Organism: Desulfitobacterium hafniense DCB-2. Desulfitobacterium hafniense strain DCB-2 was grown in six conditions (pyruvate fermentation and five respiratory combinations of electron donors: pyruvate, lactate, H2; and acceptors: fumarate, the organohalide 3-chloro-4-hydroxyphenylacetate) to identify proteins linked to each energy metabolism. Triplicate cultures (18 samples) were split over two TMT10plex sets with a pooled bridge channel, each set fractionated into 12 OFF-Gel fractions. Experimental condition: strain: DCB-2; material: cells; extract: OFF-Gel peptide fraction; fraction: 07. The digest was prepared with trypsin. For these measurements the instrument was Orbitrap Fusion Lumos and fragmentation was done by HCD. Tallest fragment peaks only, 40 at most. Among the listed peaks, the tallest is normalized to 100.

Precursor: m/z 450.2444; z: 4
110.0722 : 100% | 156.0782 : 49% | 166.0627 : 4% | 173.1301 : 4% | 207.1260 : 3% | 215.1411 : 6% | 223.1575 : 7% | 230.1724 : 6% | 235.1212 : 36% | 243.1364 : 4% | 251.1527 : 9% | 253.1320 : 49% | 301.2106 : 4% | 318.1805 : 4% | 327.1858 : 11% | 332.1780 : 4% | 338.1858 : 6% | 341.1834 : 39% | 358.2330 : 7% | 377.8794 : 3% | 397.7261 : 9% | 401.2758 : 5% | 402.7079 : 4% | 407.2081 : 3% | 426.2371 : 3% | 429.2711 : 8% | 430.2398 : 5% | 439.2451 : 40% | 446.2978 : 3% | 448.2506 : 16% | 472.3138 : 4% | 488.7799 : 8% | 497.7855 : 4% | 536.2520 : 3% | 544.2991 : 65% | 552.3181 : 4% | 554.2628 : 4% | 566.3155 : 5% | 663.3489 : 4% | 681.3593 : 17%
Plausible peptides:
* [TMT6plex]-AGADHITVHLEATPH - very high
Modified residues: a TMT 6/10/11-plex tag on the N-terminus; Explained intensity: 92%; Bond coverage: 12 of 14; Protein: Ribulose-phosphate 3-epimerase (rpe, B8FS70); Location: 81-95; Species: Desulfitobacterium hafniense; Peptide ends: one end was not made by the enzyme
Fragment assignments: H immonium (110.07) | b4 (544.30) | y1 (156.08) | y2 (253.13) | b7-H2O 2+ (439.25) | b5 2+ (341.18) | y2-H2O (235.12) | b5 (681.36) | b7 2+ (448.25) | int(HI) (251.15) | b6 2+ (397.73) | b3 (429.27) | b8-H2O 2+ (488.78) | int(HI-CO) (223.16) | b2 (358.23) | int(TVH) (338.19) | int(IT) (215.14) | whole tag (230.17) | b9 2+ (566.32) | a3 (401.28) | b8 2+ (497.79) | b1 (301.21) | int(LE) (243.14) | y7 2+ (402.71) | b5-H2O 2+ (332.18) | y5 (554.26) | b5-H2O (663.35) | y5-H2O (536.25) | b9 3+ (377.88) | y4-H2O (407.21)